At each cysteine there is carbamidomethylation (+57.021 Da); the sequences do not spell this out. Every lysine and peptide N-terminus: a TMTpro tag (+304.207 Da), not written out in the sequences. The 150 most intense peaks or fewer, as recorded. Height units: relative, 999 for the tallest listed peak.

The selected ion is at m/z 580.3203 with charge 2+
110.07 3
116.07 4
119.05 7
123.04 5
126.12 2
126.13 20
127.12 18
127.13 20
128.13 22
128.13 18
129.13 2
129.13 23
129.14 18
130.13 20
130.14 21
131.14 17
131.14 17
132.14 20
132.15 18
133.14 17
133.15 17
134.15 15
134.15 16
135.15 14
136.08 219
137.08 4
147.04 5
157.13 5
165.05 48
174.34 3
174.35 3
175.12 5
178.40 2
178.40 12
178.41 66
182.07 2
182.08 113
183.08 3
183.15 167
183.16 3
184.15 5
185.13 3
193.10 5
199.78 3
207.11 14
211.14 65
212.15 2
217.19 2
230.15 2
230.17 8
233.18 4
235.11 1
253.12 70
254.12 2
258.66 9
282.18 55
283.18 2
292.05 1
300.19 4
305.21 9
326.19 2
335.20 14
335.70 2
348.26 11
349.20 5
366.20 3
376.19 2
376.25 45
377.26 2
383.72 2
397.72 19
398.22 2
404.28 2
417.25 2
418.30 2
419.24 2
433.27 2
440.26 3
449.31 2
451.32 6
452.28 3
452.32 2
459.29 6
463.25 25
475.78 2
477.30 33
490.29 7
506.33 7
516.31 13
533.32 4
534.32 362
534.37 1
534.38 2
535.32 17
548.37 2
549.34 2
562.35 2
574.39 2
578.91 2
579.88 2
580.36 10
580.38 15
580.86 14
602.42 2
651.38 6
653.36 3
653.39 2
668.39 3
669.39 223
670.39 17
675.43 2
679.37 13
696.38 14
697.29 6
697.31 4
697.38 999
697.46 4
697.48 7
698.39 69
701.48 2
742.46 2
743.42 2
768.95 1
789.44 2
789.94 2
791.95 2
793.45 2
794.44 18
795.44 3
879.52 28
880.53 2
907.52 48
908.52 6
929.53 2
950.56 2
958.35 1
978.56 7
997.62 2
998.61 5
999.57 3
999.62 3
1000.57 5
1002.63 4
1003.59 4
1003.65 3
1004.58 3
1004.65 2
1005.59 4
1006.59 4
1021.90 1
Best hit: ATGYPLAY
Posterior probability: 0.99
Elemental formula: C49[13C]7H83N9[15N]2O15
Calculated mass: 1158.6246 Da
Error: +1.3 ppm
Intensity explained: 87%
Bonds covered: 7 of 7
Protein: Multifunctional protein CAD (CAD, P27708)
Organism: Homo sapiens
Measured neutral mass: 1158.626 Da
Cleavage: one end was not made by the enzyme
Residues the ladder does not order: none
Interpreted peaks:
y1	182.08
y2	253.12
y3	366.20
y4	463.25
b1	376.25
b2	477.30
b3	534.32
b4	697.38
b5	794.44
b6	907.52
b7	978.56
y2-H2O	235.11
b2-H2O	459.29
b3-H2O	516.31
b4-H2O	679.37
a1	348.26
a2	449.31
a3	506.33
a4	669.39
a6	879.52
a7	950.56
int LA-CO	157.13
int PL-CO	183.15
int LA	185.13
int PL	211.14
int PLA	282.18
imm Y	136.08
tag ion	305.21
reporter	126.12
reporter	126.13
reporter	127.12
reporter	127.13
reporter	128.13
reporter	128.13
reporter	129.13
reporter	129.13
reporter	129.14
reporter	130.13
reporter	130.14
reporter	131.14
reporter	131.14
reporter	132.14
reporter	132.15
reporter	133.14
reporter	133.15
reporter	134.15
reporter	134.15
reporter	135.15
imm Y iso1	137.08
y1 iso1	183.08
int PL-CO iso1	184.15
int PL iso1	212.15
y2 iso1	254.12
int PLA iso1	283.18
b1 iso1	377.26
b3 iso1	535.32
a4 iso1	670.39
b4 iso1	698.39
b5 iso1	795.44
a6 iso1	880.53
b6 iso1	908.52

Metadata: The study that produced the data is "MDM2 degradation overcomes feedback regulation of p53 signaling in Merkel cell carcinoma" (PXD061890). The sample analysed here came from Homo sapiens. Cleaved with trypsin. Peptides were fragmented with HCD and the spectra were recorded on Orbitrap Fusion Lumos.